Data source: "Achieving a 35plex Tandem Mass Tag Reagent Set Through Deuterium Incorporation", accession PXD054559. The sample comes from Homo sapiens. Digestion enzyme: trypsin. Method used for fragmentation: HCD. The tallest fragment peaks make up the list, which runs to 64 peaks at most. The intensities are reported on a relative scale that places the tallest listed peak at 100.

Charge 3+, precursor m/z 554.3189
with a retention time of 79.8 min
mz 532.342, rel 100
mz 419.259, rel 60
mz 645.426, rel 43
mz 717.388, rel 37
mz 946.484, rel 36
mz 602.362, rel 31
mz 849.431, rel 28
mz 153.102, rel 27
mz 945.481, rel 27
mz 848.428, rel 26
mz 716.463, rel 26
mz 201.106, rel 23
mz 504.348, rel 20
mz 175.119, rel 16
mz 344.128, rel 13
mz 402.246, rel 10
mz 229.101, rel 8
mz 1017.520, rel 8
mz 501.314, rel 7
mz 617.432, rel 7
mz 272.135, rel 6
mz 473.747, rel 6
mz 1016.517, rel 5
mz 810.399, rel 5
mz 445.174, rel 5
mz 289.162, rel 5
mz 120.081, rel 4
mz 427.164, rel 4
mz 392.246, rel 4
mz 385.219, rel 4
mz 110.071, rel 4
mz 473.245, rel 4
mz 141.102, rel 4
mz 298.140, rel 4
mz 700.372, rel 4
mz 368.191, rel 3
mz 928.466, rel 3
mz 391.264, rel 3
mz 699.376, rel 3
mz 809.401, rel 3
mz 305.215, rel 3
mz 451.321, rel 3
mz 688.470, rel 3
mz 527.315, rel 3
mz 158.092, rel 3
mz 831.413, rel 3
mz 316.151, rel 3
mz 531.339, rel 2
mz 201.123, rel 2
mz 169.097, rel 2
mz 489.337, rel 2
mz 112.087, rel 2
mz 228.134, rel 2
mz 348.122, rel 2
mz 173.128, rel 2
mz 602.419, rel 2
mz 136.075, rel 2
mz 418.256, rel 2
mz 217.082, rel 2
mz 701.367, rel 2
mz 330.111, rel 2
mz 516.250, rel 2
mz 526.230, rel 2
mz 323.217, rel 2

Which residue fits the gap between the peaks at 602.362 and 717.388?
Gap of 115.026 observed, consistent with residue mass 115.027 for aspartate (D).

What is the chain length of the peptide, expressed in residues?
Residue count: 12.

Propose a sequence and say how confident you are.
(+304.21)-NLLAPMDTVLNR [secure]

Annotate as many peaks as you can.
mz,ion
532.342,b2
419.259,b1
645.426,b3
717.388,y6
602.362,y5
849.431,y7 13C
945.481,y8
848.428,y7
716.463,b4
201.106,internal-PM-CO
504.348,a2
175.119,y1
344.128,internal-PMD
402.246,y3
229.101,internal-PM
501.314,y4
617.432,a3
272.135,y2-NH3
1016.517,y9
445.174,internal-PMDT
289.162,y2
385.219,y3-NH3
473.245,y8++
141.102,internal-AP-CO
298.140,internal-DTV-H2O
391.264,a1
699.376,y6-H2O
305.215,whole tag
688.470,a4
158.092,y1-NH3
316.151,internal-DTV
201.123,internal-TV
169.097,internal-AP
112.087,imm R-NH3
228.134,internal-LN
348.122,internal-MDT
173.128,internal-TV-CO
217.082,internal-DT
330.111,internal-MDT-H2O